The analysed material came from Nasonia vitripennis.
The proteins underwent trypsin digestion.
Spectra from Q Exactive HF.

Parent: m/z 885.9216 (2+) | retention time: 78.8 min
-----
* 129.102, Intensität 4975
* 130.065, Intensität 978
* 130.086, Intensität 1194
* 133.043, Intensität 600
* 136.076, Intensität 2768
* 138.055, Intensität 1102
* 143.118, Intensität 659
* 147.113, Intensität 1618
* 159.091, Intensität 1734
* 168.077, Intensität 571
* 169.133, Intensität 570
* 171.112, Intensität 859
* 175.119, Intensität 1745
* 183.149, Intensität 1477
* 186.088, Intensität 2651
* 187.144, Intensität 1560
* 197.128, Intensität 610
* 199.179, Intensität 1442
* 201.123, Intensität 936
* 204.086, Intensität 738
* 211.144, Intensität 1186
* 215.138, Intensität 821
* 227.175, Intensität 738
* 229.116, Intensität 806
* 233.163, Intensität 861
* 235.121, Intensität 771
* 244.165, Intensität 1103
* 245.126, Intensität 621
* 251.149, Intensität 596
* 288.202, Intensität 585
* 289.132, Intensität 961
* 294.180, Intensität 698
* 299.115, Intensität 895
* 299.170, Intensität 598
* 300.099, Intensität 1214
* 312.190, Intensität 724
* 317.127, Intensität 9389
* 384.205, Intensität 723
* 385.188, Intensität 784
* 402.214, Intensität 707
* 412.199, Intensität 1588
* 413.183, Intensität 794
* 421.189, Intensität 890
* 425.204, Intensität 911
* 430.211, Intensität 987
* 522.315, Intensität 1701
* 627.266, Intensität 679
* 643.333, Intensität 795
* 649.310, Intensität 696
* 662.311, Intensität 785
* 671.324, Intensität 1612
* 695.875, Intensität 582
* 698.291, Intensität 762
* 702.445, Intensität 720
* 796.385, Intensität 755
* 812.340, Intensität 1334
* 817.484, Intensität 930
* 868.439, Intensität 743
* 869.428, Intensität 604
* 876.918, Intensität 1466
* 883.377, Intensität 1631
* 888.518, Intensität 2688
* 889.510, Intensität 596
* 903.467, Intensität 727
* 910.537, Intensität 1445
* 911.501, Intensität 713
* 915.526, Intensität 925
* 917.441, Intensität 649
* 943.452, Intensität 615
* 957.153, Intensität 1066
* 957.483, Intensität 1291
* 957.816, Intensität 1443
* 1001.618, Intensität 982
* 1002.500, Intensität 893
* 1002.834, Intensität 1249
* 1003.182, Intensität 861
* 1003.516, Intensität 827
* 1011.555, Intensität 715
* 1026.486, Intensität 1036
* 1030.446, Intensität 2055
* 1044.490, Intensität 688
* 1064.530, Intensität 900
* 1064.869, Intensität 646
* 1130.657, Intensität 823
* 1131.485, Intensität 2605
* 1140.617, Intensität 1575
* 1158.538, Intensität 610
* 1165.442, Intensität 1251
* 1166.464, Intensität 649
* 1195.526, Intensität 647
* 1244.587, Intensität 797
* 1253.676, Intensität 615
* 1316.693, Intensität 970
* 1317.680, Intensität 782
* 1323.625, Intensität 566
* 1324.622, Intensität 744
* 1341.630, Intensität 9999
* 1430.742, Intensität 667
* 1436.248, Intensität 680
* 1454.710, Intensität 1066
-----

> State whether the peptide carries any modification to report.
Nope.

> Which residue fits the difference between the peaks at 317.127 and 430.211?
It works out to 113.084, which fits leucine or isoleucine (L/I) (residue mass 113.084).

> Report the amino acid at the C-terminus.
K, lysine.

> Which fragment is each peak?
{"y12": 1341.630, "b3": 317.127, "y1-18": 129.102, "immonium Y": 136.076, "b2": 186.088, "y10": 1131.485, "y9": 1030.446, "y8": 883.377, "y1": 147.113, "y12^2": 671.324, "b4-18": 412.199, "internal-LT-28": 187.144, "internal-LP-28": 183.149, "precursor-18^2": 876.918, "y7": 812.340, "b3-17": 300.099, "y1-17": 130.086, "internal-LP": 211.144, "y13": 1454.710, "b4": 430.211, "a3": 289.132, "y3": 425.204, "b3-18": 299.115, "internal-LT": 215.138, "y11": 1244.587, "b4-17": 413.183, "y12-18^2": 662.311, "y6": 698.291, "y12-17": 1324.622, "internal-PLT": 312.190, "a4": 402.214, "internal-PLT-18": 294.180, "y5": 627.266, "internal-LT-18": 197.128, "b2-18": 168.077, "y12-18": 1323.625}

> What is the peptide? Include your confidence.
QGMLPLTFANASDYDK
Certainty: 99%

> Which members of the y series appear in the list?
y1, y3, y5, y6, y7, y8, y9, y10, y11, y12 and y13.

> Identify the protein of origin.
Aconitate hydratase, mitochondrial (A0A7M7IW42), residues 708 to 723.